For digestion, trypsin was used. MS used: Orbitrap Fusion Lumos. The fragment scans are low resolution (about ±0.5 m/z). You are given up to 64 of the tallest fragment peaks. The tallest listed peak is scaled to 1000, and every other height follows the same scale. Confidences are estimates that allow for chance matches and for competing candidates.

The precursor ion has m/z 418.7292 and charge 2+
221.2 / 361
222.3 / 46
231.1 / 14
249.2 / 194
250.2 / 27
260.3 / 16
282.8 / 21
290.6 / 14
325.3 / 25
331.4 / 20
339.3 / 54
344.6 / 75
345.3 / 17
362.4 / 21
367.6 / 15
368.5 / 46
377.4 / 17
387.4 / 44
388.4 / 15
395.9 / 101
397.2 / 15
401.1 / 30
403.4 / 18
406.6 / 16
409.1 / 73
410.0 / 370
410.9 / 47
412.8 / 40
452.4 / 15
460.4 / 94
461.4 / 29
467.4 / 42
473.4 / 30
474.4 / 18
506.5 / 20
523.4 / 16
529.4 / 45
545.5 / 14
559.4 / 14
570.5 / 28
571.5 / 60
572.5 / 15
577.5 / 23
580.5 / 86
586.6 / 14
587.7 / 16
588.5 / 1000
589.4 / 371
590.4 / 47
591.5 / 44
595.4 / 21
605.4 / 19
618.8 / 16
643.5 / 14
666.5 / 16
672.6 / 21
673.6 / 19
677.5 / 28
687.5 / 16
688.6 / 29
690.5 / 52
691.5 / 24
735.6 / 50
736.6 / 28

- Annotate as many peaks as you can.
  m/z 460.4: y4
m/z 588.5: y5 +Q
m/z 735.6: y6 +F
m/z 249.2: b2 +TF
m/z 506.5: b4 +QE
m/z 577.5: b5 +A
m/z 690.5: b6 +L
m/z 570.5: y5-H2O
m/z 571.5: y5-NH3
m/z 672.6: b6-H2O
m/z 221.2: a2
m/z 410.0: precursor-H2O 2+
m/z 461.4: y4 isotope
m/z 572.5: y5-NH3 isotope
m/z 589.4: y5 isotope
m/z 691.5: b6 isotope
m/z 736.6: y6 isotope

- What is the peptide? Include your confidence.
  TFQEALK (confidence 99%)

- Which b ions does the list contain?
  b2, b4, b5 and b6.